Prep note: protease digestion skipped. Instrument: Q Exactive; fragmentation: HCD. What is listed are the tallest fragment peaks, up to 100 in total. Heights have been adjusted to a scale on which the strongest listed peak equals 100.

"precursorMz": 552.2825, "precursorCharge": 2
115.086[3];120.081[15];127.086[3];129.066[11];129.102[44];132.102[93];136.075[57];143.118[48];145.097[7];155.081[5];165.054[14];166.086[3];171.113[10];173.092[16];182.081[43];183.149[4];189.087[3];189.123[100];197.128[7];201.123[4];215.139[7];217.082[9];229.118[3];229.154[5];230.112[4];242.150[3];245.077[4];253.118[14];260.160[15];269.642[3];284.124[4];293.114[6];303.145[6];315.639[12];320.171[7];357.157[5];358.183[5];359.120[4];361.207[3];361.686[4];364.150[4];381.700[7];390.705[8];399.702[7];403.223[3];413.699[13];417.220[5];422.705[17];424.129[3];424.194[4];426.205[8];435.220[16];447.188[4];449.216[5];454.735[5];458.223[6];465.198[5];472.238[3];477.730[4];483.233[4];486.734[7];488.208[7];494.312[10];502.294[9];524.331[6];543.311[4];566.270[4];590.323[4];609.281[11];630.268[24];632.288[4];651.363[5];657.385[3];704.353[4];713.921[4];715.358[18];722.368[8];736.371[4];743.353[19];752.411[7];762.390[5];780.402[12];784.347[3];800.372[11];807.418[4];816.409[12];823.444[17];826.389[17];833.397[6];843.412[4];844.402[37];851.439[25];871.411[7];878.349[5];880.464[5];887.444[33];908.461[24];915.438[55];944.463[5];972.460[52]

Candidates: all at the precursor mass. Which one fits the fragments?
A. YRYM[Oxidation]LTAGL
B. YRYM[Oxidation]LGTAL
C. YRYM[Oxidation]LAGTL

Answer: A

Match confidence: confident
Peak labels: int. AG at 129.066; y1 at 132.102; immonium Y at 136.075; int. TA-CO at 145.097; int. TA-H2O at 155.081; y2-H2O at 171.113; int. TA at 173.092; y2 at 189.123; int. LT-H2O at 197.128; int. LT at 215.139; int. TAG at 230.112; y3-H2O at 242.150; y3 at 260.160; b2-NH3 at 303.145; b4++ at 315.639; b2 at 320.171; y4 at 361.207; b6-H2O++ at 413.699; b6++ at 422.705; b7-H2O++ at 449.216; b7++ at 458.223; b8-H2O++ at 477.730; b3 at 483.233; b8++ at 486.734; b4-CH4SO at 566.270; b4 at 630.268; a5 at 715.358; b5 at 743.353; b6-CH4SO at 780.402; a6 at 816.409; b6-H2O at 826.389; b6 at 844.402; b7-CH4SO at 851.439; a7 at 887.444; b8-CH4SO at 908.461; b7 at 915.438; a8 at 944.463; b8 at 972.460